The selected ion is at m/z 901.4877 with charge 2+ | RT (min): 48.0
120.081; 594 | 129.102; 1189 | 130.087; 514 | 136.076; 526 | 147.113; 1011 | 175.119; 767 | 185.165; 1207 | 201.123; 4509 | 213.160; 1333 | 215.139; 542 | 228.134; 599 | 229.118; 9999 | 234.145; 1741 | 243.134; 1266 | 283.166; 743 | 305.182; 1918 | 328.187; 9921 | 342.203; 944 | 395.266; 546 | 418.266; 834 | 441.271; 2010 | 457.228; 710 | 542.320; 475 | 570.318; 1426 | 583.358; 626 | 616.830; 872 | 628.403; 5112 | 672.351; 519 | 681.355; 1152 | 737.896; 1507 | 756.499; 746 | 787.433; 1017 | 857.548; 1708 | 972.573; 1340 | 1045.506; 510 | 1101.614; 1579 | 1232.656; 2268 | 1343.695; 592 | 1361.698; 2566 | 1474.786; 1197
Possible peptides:
1) DIVIEMEDTKPLLASK, 0.99
Modified residues: none | Chemical formula: C79H136N18O27S | Theoretical neutral mass: 1800.9543 Da | Share of listed intensity explained: 93% | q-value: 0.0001 | Source protein: Myoferlin (MYOF, Q9NZM1) | Taxon: Homo sapiens | Neutral mass: 1800.961 Da
Fragment annotation: 229.12 b2, 328.19 b3, 628.40 y6, 201.12 a2, 1361.70 y12, 1232.66 y11, 441.27 b4, 305.18 y3, 234.15 y2, 857.55 y8, 1101.61 y10, 737.90 y13^2+, 570.32 b5, 972.57 y9, 213.16 internal IV, 243.13 internal IE, 185.17 internal IV-CO, 1474.79 y13, 129.10 y1-H2O, 681.36 y12^2+, 787.43 y14^2+, 147.11 y1, 342.20 internal VIE, 616.83 y11^2+, 418.27 y4, 756.50 y7, 1343.70 y12-H2O, 395.27 internal PLLA, 215.14 internal IE-CO, 672.35 y12-H2O^2+, 130.09 y1-NH3, 542.32 a5

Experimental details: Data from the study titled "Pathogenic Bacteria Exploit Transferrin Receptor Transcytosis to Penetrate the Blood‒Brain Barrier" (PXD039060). Derived from Homo sapiens. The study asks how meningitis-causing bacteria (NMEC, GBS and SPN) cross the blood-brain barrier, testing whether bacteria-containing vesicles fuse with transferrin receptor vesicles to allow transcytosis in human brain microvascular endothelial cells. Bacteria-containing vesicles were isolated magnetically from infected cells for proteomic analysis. Conditions of this sample: strain: HBMEC (human brain microvascular endothelial cells). Proteins were proteolysed with trypsin. Mass spectrometer Q Exactive HF, fragmentation HCD.